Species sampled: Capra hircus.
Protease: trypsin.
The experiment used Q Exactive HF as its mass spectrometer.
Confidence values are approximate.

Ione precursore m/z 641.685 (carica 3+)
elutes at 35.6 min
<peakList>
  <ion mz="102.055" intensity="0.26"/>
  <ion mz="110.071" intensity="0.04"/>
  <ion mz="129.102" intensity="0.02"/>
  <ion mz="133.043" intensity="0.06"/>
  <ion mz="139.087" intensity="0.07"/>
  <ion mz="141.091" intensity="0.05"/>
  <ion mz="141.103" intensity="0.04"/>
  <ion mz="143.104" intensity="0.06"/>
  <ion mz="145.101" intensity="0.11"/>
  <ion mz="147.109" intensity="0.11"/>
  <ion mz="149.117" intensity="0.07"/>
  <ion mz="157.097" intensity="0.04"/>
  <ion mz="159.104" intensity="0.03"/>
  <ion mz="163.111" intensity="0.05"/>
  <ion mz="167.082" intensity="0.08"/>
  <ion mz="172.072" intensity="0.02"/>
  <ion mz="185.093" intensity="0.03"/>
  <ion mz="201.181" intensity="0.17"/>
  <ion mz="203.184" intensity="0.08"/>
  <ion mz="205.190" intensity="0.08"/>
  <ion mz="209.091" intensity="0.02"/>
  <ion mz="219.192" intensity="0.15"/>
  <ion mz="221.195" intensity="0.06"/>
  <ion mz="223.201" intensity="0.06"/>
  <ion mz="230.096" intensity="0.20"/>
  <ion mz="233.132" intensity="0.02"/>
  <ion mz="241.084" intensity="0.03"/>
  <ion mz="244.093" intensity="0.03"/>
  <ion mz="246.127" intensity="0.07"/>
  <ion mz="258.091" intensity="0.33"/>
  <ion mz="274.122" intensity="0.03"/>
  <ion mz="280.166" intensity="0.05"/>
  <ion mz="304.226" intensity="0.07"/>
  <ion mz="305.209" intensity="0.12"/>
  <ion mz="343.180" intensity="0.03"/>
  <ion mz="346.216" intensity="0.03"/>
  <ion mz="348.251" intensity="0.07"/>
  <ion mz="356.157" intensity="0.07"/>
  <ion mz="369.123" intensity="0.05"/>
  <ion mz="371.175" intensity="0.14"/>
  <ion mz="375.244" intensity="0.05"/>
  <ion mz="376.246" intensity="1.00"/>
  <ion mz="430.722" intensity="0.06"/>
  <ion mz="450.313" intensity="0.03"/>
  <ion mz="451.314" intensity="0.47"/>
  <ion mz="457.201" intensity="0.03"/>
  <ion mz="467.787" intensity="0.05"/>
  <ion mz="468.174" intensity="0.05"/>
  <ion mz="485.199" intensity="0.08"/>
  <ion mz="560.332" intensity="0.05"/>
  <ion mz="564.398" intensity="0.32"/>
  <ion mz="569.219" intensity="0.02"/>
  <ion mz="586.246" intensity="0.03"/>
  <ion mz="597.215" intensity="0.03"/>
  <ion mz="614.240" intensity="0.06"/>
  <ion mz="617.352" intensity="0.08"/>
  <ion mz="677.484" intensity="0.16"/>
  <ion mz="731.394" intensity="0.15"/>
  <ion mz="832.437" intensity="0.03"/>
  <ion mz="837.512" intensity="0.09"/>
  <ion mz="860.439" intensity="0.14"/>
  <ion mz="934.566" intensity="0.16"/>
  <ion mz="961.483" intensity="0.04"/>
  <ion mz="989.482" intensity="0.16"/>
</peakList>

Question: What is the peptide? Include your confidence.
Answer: [iTRAQ8plex]-APSGNEEPC[Carbamidomethyl]LLK[iTRAQ8plex]
Probability correct: 99%
Other possibilities: none

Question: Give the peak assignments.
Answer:
mz,ion
376.246,b1
451.314,y1
258.091,PC[Carbamidomethyl] internal
564.398,y2
102.055,immonium E
230.096,PC[Carbamidomethyl]-28 internal
934.566,y5
677.484,y3
989.482,b7
731.394,b5
860.439,b6
371.175,PC[Carbamidomethyl]L internal
305.209,whole tag
837.512,y4
167.082,PS-18 internal
617.352,b4
485.199,PSGNE internal
246.127,C[Carbamidomethyl]L-28 internal
356.157,PSGN internal
348.251,a1
614.240,PSGNEE internal
133.043,immonium C(cam)
467.787,y5^2+
560.332,b3
961.483,a7
157.097,PS-28 internal
244.093,NE internal
274.122,C[Carbamidomethyl]L internal
832.437,a6
185.093,PS internal
172.072,GN internal

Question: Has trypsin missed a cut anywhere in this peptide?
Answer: Zero missed sites.

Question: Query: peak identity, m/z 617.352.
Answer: m/z 617.352: b4, the first 4 residues (APSG), charge 1+.

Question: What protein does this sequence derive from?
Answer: Filamin C (FLNC, A0A452FH25), residues 1978 to 1989 (not unique: other genes encoding it, 1).